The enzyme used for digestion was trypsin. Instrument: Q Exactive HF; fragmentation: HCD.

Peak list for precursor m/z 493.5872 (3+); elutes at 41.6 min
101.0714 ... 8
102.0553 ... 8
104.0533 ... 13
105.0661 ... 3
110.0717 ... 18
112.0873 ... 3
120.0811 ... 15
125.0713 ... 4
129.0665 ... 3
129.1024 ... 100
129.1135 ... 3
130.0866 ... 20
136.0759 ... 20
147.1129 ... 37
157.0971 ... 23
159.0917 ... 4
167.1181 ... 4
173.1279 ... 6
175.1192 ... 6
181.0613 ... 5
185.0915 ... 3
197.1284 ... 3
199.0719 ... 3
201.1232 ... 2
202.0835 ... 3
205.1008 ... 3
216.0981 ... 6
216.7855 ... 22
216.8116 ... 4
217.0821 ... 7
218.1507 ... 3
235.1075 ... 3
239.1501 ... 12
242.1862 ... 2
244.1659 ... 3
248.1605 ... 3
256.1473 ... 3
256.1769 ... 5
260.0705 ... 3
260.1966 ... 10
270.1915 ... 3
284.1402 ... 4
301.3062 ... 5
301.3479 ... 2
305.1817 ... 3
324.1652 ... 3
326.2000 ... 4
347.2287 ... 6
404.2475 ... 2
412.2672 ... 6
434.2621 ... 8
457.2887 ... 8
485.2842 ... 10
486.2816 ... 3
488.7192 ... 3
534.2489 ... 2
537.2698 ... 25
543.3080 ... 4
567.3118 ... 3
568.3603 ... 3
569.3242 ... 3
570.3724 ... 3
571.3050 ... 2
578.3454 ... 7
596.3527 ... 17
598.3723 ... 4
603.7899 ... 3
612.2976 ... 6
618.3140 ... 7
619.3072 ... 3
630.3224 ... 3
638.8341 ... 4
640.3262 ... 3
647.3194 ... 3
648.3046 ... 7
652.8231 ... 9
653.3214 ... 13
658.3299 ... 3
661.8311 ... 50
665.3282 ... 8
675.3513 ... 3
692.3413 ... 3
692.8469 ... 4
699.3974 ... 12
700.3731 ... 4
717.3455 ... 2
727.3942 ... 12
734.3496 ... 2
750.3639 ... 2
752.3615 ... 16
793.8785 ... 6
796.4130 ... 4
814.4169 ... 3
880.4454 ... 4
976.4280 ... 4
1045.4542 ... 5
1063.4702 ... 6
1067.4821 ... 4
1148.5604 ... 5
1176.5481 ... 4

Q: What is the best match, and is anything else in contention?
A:
1. GVVRPSMSQCSSLK (very strong, 99%)

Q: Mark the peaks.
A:
101.0714,Imm-Q
104.0533,Imm-M
112.0873,Imm-R-NH3
129.1024,a2+
129.1135,Imm-R
130.0866,y1-NH3+
147.1129,y1+
157.0971,b2+
173.1279,int. SL-CO
185.0915,int. PS
201.1232,int. SL
216.0981,int. SQ
242.1862,y2-H2O+
256.1769,int. VR
260.1966,y2+
324.1652,y6-H2O++
347.2287,y3+
412.2672,b4+
434.2621,y4+
534.2489,y10++
537.2698,y5+
568.3603,a6+
578.3454,b6-H2O+
596.3527,b6+
603.7899,y11-NH3++
612.2976,y11++
647.3194,y6-H2O+
648.3046,y6-NH3+
652.8231,y12-H2O++
653.3214,y12-NH3++
661.8311,y12++
665.3282,y6+
699.3974,a7+
727.3942,b7+
734.3496,y7-H2O+
752.3615,y7+
796.4130,b8-H2O+
814.4169,b8+
1067.4821,y10+

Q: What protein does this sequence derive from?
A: IQ motif and SEC7 domain-containing protein 1 (Iqsec1, Q8R0S2), residues 879 to 892.

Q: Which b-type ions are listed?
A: b2, b4, b6, b7 and b8.